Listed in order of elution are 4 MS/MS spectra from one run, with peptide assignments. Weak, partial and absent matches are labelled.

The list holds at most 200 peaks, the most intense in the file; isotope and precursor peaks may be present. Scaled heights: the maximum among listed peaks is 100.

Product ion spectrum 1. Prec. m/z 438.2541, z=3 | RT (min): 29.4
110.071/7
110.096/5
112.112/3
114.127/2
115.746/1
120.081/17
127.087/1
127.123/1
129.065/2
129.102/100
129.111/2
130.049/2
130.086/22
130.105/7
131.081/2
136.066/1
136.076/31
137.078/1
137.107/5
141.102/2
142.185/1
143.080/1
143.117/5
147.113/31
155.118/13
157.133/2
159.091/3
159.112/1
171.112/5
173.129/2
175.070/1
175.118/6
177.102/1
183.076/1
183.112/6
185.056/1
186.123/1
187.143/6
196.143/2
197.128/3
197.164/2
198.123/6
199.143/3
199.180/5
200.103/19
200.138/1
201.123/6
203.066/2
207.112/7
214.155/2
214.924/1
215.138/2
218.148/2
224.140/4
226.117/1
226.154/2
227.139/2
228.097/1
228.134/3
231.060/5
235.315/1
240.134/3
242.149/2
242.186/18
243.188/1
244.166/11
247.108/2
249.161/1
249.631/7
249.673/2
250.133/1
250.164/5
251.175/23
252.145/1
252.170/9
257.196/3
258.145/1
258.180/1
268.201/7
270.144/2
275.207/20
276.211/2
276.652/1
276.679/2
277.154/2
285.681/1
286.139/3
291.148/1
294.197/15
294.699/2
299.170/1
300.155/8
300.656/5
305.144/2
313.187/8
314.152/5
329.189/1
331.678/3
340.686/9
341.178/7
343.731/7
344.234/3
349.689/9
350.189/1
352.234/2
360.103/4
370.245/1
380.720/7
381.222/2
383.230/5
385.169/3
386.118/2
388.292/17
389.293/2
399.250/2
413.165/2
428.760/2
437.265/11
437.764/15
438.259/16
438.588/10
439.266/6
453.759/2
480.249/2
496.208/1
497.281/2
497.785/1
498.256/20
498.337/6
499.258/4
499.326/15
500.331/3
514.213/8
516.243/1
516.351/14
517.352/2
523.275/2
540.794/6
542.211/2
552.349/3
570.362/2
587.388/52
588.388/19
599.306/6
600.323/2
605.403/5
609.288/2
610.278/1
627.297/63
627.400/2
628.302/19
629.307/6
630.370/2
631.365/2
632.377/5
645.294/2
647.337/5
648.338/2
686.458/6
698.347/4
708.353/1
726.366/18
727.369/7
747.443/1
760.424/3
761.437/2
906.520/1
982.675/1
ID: [Delta:H(2)C(2)]-LKDDEVAQLKK (confidence 0.90)
Peak assignments:
  112.112 a1
  129.102 y1-H2O
  130.086 y1-NH3
  143.117 internal VA-CO
  147.113 y1
  171.112 internal VA
  183.112 b3-H2O²⁺
  200.103 internal AQ
  203.066 internal DD-CO
  214.155 internal QL-CO
  231.060 internal DD
  242.149 internal QL
  242.186 internal LK
  243.188 internal LK M+1
  249.631 b4²⁺
  250.133 b4²⁺ M+1
  250.164 y4-NH3²⁺
  251.175 b2-NH3
  257.196 y2-H2O
  258.180 y2-NH3
  268.201 b2
  275.207 y2
  276.211 y2 M+1
  285.681 y5-NH3²⁺
  294.197 y5²⁺
  294.699 y5²⁺ M+1
  299.170 internal VAQ
  300.155 internal EVA
  305.144 b5-H2O²⁺
  313.187 internal AQL
  314.152 b5²⁺
  343.731 y6²⁺
  344.234 y6²⁺ M+1
  360.103 internal DDE
  370.245 internal QLK
  383.230 b3
  388.292 y3
  389.293 y3 M+1
  399.250 y7-H2O²⁺
  480.249 b4-H2O
  498.256 b4
  498.337 y4-H2O
  499.258 b4 M+1
  499.326 y4-NH3
  500.331 y4-NH3 M+1
  516.351 y4
  517.352 y4 M+1
  523.275 y9²⁺
  570.362 y5-NH3
  587.388 y5
  588.388 y5 M+1
  599.306 a5
  609.288 b5-H2O
  627.297 b5
  628.302 b5 M+1
  629.307 b5 M+2
  686.458 y6
  708.353 b6-H2O
  726.366 b6
  727.369 b6 M+1

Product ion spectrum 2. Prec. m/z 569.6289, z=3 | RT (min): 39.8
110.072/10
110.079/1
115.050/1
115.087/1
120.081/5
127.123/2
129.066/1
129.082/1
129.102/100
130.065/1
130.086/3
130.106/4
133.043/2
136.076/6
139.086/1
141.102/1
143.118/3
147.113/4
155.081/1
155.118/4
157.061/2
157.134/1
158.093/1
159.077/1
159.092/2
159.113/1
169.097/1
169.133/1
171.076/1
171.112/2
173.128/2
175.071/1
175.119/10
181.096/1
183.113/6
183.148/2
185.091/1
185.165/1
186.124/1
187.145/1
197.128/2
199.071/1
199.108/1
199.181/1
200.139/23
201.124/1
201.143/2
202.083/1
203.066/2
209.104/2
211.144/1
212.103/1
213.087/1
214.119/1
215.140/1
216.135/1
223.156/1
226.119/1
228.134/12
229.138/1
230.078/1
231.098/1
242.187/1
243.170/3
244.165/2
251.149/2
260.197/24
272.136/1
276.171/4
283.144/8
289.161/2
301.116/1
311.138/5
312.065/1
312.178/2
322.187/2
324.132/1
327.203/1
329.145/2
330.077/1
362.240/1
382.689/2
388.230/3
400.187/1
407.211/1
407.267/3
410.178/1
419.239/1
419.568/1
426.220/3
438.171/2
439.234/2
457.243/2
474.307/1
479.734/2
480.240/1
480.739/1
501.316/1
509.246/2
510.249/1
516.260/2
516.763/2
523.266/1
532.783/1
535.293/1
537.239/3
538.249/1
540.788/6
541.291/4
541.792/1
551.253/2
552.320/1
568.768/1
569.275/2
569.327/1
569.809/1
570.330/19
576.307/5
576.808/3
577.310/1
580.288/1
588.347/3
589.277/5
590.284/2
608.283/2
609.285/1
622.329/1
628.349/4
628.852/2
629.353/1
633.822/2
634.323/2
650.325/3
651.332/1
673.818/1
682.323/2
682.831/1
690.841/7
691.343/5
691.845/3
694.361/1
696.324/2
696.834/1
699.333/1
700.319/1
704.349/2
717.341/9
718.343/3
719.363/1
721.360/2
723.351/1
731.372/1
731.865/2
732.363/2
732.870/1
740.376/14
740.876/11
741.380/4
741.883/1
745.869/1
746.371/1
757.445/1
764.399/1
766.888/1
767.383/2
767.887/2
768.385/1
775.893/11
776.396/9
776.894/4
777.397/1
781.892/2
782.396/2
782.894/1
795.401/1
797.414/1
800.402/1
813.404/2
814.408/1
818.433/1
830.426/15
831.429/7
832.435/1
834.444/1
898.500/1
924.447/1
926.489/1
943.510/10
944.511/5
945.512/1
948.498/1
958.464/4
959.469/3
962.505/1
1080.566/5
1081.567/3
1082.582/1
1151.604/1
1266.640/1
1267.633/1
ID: [Carbamidomethyl]-VAVNDAHLLQYNHR (confidence 0.85)
Peak assignments:
  110.072 imm H
  129.102 a1
  130.106 a1 M+1
  136.076 imm Y
  143.118 internal AV-CO
  158.093 y1-NH3
  171.112 internal AV
  175.119 y1
  186.124 internal VN-CO
  200.139 a2
  201.143 a2 M+1
  202.083 internal ND-CO
  209.104 internal AH
  214.119 internal VN
  223.156 internal HL-CO
  228.134 b2
  229.138 b2 M+1
  230.078 internal ND
  251.149 internal HL
  301.116 internal NDA
  312.178 y2
  322.187 internal AHL
  324.132 internal DAH
  327.203 b3
  329.145 internal VND
  382.689 b7²⁺
  426.220 y3
  438.171 internal NDAH
  439.234 b8²⁺
  540.788 y8²⁺
  541.291 y8²⁺ M+1
  541.792 y8²⁺ M+2
  576.307 y9²⁺
  576.808 y9²⁺ M+1
  577.310 y9²⁺ M+2
  633.822 y10²⁺
  634.323 y10²⁺ M+1
  682.323 y11-NH3²⁺
  690.841 y11²⁺
  691.343 y11²⁺ M+1
  691.845 y11²⁺ M+2
  700.319 y5-NH3
  717.341 y5
  718.343 y5 M+1
  731.372 y12-H2O²⁺
  731.865 y12-NH3²⁺
  732.363 y12-NH3²⁺ M+1
  732.870 y12-NH3²⁺ M+2
  740.376 y12²⁺
  740.876 y12²⁺ M+1
  741.380 y12²⁺ M+2
  741.883 y12²⁺ M+3
  766.888 b13²⁺
  767.383 y13-NH3²⁺
  767.887 y13-NH3²⁺ M+1
  768.385 y13-NH3²⁺ M+2
  775.893 y13²⁺
  776.396 y13²⁺ M+1
  776.894 y13²⁺ M+2
  777.397 y13²⁺ M+3
  813.404 y6-NH3
  814.408 y6-NH3 M+1
  830.426 y6
  831.429 y6 M+1
  832.435 y6 M+2
  926.489 y7-NH3
  943.510 y7
  944.511 y7 M+1
  945.512 y7 M+2
  1080.566 y8
  1081.567 y8 M+1
  1151.604 y9
  1266.640 y10
  1267.633 y10 M+1

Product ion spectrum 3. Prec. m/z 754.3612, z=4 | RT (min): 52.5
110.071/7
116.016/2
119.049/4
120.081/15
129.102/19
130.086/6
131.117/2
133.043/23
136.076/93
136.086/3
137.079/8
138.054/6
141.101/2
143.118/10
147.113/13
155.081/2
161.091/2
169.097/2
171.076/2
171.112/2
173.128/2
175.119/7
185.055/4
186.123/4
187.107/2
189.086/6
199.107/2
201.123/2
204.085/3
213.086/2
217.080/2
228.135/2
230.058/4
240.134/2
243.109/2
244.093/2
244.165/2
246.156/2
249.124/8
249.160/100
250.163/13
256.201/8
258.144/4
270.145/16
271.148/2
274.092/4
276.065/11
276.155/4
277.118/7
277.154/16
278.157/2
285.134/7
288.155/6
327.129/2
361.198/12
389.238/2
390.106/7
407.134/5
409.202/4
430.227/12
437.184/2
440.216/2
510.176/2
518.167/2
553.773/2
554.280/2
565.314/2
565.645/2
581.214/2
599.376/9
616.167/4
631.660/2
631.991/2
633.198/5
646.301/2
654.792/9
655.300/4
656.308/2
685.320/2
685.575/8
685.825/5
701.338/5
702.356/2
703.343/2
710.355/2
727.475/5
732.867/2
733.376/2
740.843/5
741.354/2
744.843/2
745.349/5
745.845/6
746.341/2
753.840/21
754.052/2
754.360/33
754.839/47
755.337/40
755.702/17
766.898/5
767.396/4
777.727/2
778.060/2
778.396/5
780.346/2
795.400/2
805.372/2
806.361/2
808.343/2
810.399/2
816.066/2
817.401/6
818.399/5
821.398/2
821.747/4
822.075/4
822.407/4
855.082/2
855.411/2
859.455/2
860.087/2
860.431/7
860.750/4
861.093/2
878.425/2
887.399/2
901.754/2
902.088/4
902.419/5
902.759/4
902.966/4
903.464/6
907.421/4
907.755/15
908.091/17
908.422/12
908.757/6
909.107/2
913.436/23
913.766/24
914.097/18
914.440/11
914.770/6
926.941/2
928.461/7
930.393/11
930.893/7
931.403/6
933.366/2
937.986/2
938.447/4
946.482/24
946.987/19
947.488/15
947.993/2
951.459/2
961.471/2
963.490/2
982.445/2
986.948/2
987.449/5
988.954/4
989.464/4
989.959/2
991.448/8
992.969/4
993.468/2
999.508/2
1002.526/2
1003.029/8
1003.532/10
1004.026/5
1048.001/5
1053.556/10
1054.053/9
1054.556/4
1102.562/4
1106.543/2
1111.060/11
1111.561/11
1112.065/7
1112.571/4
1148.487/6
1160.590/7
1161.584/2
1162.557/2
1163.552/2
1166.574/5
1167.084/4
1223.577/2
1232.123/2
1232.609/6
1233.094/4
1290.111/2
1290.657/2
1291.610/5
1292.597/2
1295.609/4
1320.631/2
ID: YIC[Carbamidomethyl]DNQDTISSK[Carbamidomethyl]LKEC[Carbamidomethyl]C[Carbamidomethyl]DKPLLEK (confidence 0.65); else YIC[Carbamidomethyl]DNQDTISSKLK[Carbamidomethyl]EC[Carbamidomethyl]C[Carbamidomethyl]DKPLLEK (confidence 0.10)
Localization is not certain.
Peak assignments for the leading candidate:
  129.102 y1-H2O
  130.086 y1-NH3
  133.043 imm C(cam)
  136.076 imm Y
  137.079 imm Y M+1
  147.113 y1
  173.128 internal IS-CO
  189.086 internal DT-CO
  201.123 internal IS
  217.080 internal DT
  243.109 internal NQ
  244.093 internal QD
  249.160 a2
  250.163 a2 M+1
  258.144 y2-H2O
  270.145 internal ISS-H2O
  271.148 internal ISS-H2O M+1
  276.065 internal C[Carbamidomethyl]D
  276.155 y2
  277.154 b2
  278.157 b2 M+1
  288.155 internal ISS
  389.238 y3
  390.106 internal C[Carbamidomethyl]DN
  437.184 b3
  518.167 internal C[Carbamidomethyl]DNQ
  599.376 y5
  646.301 y10²⁺
  685.320 y22⁴⁺
  701.338 y11-H2O²⁺
  710.355 y11²⁺
  727.475 y6
  754.360 precursor⁴⁺
  766.898 y12²⁺
  767.396 y12²⁺ M+1
  821.747 y20³⁺
  822.075 y20³⁺ M+1
  822.407 y20³⁺ M+2
  859.455 y13²⁺
  860.087 y21³⁺
  902.966 y14²⁺
  903.464 y14²⁺ M+1
  913.436 y22³⁺
  913.766 y22³⁺ M+1
  914.097 y22³⁺ M+2
  926.941 b15²⁺
  937.986 y15-NH3²⁺
  946.482 y15²⁺
  946.987 y15²⁺ M+1
  947.488 y15²⁺ M+2
  947.993 y15²⁺ M+3
  1002.526 y8
  1003.029 y16²⁺
  1003.532 y16²⁺ M+1
  1004.026 y16²⁺ M+2
  1053.556 y17²⁺
  1054.053 y17²⁺ M+1
  1054.556 y17²⁺ M+2
  1102.562 y18-NH3²⁺
  1111.060 y18²⁺
  1111.561 y18²⁺ M+1
  1112.065 y18²⁺ M+2
  1112.571 y18²⁺ M+3
  1162.557 y9
  1163.552 y9 M+1
  1166.574 y19-NH3²⁺
  1167.084 y19-NH3²⁺ M+1
  1223.577 y20-NH3²⁺
  1232.123 y20²⁺
  1291.610 y10

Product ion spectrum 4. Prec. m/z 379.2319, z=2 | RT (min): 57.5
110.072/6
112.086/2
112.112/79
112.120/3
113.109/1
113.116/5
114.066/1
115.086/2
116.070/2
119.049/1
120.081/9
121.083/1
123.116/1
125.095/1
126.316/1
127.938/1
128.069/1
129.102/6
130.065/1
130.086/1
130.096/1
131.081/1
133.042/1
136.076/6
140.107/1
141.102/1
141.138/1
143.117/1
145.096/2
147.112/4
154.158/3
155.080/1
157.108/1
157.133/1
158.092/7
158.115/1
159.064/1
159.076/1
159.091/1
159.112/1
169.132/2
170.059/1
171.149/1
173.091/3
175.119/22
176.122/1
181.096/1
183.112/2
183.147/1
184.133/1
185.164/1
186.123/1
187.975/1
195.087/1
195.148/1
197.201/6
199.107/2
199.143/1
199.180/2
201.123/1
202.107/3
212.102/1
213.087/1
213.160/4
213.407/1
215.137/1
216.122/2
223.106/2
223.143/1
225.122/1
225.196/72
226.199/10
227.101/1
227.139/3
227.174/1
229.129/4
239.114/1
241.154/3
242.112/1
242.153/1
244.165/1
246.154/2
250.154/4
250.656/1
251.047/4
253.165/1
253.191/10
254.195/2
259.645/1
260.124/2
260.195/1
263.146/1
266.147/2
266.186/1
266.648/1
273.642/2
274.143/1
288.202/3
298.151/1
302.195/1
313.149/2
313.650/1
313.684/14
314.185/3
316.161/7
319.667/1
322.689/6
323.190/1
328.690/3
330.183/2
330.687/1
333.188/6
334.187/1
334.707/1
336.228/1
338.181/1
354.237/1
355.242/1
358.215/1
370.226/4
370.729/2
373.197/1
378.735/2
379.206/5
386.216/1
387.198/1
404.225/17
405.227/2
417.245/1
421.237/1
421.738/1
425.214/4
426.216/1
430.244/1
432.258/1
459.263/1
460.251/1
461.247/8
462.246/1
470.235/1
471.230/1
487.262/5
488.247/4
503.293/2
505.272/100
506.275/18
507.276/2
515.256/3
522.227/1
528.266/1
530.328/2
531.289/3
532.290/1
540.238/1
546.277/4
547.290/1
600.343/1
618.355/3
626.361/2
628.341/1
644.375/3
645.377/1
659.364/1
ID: [Delta:H(2)C(2)]-LLTASAR (confidence 0.55)
Peak assignments:
  112.086 imm R-NH3
  112.112 a1
  113.116 a1 M+1
  131.081 internal AS-CO
  140.107 b1
  145.096 internal TA-CO
  155.080 internal TA-H2O
  157.108 y1-H2O
  158.092 y1-NH3
  159.076 internal AS
  173.091 internal TA
  175.119 y1
  176.122 y1 M+1
  215.137 internal LT
  225.196 a2
  226.199 a2 M+1
  229.129 y2-NH3
  242.112 internal TAS-H2O
  246.154 y2
  253.191 b2
  254.195 b2 M+1
  260.124 internal TAS
  316.161 y3-NH3
  333.188 y3
  336.228 b3-H2O
  354.237 b3
  370.226 precursor-H2O²⁺
  370.729 precursor-H2O²⁺ M+1
  386.216 y4-H2O
  387.198 y4-NH3
  404.225 y4
  405.227 y4 M+1
  487.262 y5-H2O
  488.247 y5-NH3
  505.272 y5
  506.275 y5 M+1
  507.276 y5 M+2
  600.343 y6-H2O
  618.355 y6

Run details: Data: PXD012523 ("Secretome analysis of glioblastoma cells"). This one is from Homo sapiens. The study asks which proteins glioblastoma cells secrete under hypoxia in a PERK-dependent way. Conditioned serum-free media from LN308 cells were collected after 72 h under hypoxia or normoxia, with or without the PERK inhibitor GSK2606414, and analysed by label-free shotgun proteomics. Sample conditions: strain: LN308 glioblastoma cell line; material: conditioned medium (secretome); medium: serum-free DMEM; extract: ethanol-precipitated proteins, tryptic digest. The protein sample was treated with trypsin for digestion. Spectra were recorded on Q Exactive using HCD fragmentation.